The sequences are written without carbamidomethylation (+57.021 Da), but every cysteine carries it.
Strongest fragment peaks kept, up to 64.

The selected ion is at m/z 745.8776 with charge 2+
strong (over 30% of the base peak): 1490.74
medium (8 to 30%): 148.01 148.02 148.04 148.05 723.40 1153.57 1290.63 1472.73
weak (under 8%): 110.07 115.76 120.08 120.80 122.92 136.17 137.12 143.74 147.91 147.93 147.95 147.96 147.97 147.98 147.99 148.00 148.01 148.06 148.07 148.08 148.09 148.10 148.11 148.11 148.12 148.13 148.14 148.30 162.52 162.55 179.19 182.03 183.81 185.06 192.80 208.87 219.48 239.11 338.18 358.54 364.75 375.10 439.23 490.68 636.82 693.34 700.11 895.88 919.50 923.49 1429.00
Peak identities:
| m/z | ion |
|---|---|
| 723.40 | y7 |
| 923.49 | y9 +EA |
| 1153.57 | y11 +TE |
| 1290.63 | y12 +H |
| 338.18 | b3 +SLH |
| 439.23 | b4 +T |
| 636.82 | y12-H2O^2 |
| 693.34 | y13-H2O^2 |
| 1490.74 | prec |
| 110.07 | immonium H |
Match: SLHTEEAPALDAAR[Label:13C(6)15N(4)]
Certainty: tentative
Also possible: nothing close

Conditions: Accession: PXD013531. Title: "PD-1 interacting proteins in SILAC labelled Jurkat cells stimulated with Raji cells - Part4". Sample source (organism): Homo sapiens. Experimental condition: strain: Jurkat T cells with heavy-labelled Raji B cells; material: PD-1-OST affinity-purified complexes from cell lysate; extract: Strep-Tactin affinity purification. Protease for the digest: trypsin. The measurements were made on Orbitrap Fusion Lumos. Note that fragments of known charge are reported as if singly charged.